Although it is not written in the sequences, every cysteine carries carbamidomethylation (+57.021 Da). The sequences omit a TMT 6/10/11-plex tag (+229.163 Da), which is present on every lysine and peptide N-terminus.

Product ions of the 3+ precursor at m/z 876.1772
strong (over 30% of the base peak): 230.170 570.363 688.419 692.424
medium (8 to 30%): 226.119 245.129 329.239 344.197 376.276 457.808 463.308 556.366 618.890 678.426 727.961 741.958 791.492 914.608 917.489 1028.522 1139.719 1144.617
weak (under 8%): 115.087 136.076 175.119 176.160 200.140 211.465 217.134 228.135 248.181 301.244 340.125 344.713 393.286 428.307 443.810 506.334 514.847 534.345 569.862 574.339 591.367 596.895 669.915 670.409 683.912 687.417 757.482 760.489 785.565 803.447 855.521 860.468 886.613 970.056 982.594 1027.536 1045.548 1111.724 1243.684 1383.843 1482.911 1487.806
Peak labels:
200.140	int. VQ-CO
217.134	int. PF-CO
226.119	int. PQ
228.135	int. VQ
230.170	intact tag
245.129	int. PF
301.244	a1
329.239	b1
344.197	int. PFV
344.713	y4 2+
376.276	y1
393.286	b3 2+
428.307	b2
457.808	b4 2+
463.308	y2
506.334	b5 2+
570.363	b6 2+
574.339	y3-NH3
591.367	y3
618.890	b7 2+
670.409	y4-H2O
683.912	b8-NH3 2+
688.419	y4
692.424	b8 2+
741.958	b9 2+
785.565	b3
791.492	b10 2+
803.447	y5
855.521	b11 2+
860.468	y6
886.613	a4
914.608	b4
917.489	y7
970.056	b14 2+
1027.536	y8-H2O
1028.522	y8-NH3
1045.548	y8
1111.724	a6
1139.719	b6
1144.617	y9
1243.684	y10
1383.843	b8
1482.911	b9
1487.806	y12
Possible identities:
  VVKEPQPFVVQGGDPQSK | confident
Elemental formula: C111[13C]12H199N26[15N]3O33 | Calculated mass: 2625.5099 Da | Mass error: -0.0 ppm | Share of listed intensity explained: 83% | Bond coverage: 17 of 17 | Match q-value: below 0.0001 | Species: Synechococcus elongatus

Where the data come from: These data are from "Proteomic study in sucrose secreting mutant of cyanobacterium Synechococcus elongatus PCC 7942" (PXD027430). The sample originates from Synechococcus elongatus PCC 7942 = FACHB-805. Sample details: strain: PCC 7942. Proteolytic enzyme: trypsin. Measurements were performed with Q Exactive HF as the instrument.